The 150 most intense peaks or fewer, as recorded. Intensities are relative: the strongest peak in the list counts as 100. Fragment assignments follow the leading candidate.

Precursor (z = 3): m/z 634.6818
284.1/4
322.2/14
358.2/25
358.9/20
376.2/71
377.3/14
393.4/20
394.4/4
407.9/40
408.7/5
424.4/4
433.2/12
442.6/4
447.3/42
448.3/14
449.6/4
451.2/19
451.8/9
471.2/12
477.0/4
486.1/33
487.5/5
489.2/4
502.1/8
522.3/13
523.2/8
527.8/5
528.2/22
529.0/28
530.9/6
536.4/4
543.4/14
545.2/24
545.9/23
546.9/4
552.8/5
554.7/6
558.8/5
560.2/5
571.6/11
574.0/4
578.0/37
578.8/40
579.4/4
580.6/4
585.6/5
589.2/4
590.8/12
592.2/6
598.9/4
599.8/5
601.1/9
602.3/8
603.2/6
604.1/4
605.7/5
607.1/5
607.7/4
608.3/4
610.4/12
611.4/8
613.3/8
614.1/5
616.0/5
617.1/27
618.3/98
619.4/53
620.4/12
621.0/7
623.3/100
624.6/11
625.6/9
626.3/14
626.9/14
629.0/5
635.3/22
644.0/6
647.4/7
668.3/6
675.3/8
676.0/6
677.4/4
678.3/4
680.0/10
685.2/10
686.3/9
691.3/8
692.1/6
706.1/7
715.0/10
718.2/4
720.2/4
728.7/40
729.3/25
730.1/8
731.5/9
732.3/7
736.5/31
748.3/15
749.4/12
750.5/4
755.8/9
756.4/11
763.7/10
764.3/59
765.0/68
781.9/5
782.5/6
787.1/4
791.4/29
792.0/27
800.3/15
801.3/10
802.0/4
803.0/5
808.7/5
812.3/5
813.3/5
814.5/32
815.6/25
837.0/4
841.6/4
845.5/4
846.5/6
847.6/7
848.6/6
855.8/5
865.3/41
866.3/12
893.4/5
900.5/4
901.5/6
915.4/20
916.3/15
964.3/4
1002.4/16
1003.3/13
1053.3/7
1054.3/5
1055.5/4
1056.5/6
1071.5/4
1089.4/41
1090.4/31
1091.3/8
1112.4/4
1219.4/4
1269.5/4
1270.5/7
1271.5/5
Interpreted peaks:
376.2 y1
447.3 y2
748.3 y4
545.9 y8++
812.3 b6
528.2 b9++
578.0 b10++
1269.5 b11
728.7 b12++
764.3 b13++
358.2 y1-H2O
377.3 y1 13C
448.3 y2 13C
Suggested sequence: [TMT6plex]-GGFSAYSGVVDWAK[TMT6plex], 99%
Molecular formula: C83[13C]8H134N18[15N]2O24
Theoretical neutral mass: 1901.0089 Da
Error: +7.7 ppm
Explained intensity: 18%
Bonds covered: 6 of 13
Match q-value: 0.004
Protein's organism: Escherichia coli
Neutral mass: 1901.024 Da
Stretches of unproven order: G1-Y6, S7-V9

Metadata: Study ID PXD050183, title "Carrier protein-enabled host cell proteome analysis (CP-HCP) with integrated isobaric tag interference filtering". Species: Escherichia coli. The sample: strain: DH5-alpha; material: cell lysate digest; medium: LB broth. Digestion of the proteins employed trypsin. Instrument used: Orbitrap Fusion. Fragmentation used: CID. The fragment scans are low resolution (about ±0.5 m/z).